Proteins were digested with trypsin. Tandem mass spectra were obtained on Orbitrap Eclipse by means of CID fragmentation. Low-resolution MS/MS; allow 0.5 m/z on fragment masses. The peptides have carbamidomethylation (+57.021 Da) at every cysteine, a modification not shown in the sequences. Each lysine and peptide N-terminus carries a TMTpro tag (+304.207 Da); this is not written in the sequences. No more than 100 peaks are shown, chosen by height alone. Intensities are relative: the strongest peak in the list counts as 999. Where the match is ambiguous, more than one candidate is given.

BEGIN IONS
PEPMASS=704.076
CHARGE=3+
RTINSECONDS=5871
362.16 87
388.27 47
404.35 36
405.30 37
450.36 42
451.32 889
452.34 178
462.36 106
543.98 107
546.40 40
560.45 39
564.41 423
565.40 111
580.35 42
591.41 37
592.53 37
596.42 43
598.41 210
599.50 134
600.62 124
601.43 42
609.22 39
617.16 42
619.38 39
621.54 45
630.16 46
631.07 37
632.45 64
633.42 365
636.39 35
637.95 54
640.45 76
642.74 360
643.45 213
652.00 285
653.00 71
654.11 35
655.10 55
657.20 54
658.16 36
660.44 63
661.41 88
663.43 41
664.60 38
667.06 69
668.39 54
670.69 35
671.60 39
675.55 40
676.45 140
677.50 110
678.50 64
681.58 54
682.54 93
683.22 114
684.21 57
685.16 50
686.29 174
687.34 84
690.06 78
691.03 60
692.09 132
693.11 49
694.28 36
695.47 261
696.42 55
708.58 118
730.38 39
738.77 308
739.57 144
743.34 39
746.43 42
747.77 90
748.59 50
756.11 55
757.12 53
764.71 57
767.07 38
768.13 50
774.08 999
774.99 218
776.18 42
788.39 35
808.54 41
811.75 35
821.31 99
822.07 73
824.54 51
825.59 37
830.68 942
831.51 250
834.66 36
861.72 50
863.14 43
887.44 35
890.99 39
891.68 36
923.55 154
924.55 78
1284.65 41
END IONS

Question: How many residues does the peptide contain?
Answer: A total of 13 residues.

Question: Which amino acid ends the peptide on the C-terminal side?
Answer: That is lysine (K).

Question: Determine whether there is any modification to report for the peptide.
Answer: The answer is no.

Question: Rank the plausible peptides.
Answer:
- FTTGLVYDTLMLK (confidence 99%)

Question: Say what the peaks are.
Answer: y1 451.32, b6++ 462.36, b7++ 543.98, y2-H2O 546.40, y2 564.41, y2 isotope 565.40, b3-H2O 636.39, b9-H2O++ 642.74, b9++ 652.00, y3 695.47, y3 isotope 696.42, b10++ 708.58, b11++ 774.08, y4 808.54, b5 824.54, b12++ 830.68, b6 923.55, b6 isotope 924.55, b9-H2O 1284.65

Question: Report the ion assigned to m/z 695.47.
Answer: The signal at m/z 695.47 corresponds to y3, namely the last 3 residues (MLK), charge 1+.

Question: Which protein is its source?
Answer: Histone deacetylase 4 (HDAC4, P56524), residues 652 to 664.

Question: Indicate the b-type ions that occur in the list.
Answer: b5, b6, b7, b9, b10, b11 and b12.